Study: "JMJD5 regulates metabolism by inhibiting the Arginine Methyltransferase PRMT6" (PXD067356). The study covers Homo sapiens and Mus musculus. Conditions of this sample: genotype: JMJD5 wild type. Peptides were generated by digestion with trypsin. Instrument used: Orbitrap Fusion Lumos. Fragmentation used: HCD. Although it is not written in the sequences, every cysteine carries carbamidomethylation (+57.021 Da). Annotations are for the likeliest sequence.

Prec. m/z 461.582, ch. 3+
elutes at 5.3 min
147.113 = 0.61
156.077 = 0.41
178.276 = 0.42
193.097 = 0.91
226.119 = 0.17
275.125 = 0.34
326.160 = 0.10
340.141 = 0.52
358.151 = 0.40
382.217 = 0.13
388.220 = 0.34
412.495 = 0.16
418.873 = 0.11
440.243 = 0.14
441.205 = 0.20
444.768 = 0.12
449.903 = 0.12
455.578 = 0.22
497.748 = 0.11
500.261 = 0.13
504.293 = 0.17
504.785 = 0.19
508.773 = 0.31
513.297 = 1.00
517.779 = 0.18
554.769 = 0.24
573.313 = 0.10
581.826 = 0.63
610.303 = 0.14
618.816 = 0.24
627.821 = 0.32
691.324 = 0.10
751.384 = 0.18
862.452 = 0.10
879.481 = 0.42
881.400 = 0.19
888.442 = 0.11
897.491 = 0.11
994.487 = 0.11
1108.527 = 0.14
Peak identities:
y1 +K	147.113
y7 2+	444.768
y8 2+ +H	513.297
y9 2+ +H	581.826
y9 3+	388.220
b3 +GYH	358.151
b5 2+ +HR	326.160
b7 +TE	881.400
b7 2+	441.205
b8 +I	994.487
b8 2+	497.748
b9 +N	1108.527
b9 2+	554.769
b10 2+ +K	618.816
y8-H2O 2+	504.293
y8-NH3 2+	504.785
y9-NH3 2+	573.313
b3-H2O	340.141
b10-NH3 2+	610.303
a2	193.097
precursor-H2O 3+	455.578
internal HH	275.125
Matches:
1) GYHHRTEINKK, fairly high, 85%
2) GYHHRTELNKK, very low, 10%
PTMs: none
Formula: C60H95N21O17
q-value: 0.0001
Measured neutral mass: 1381.724 Da
Stretches of unproven order: G1-Y2, T6-E7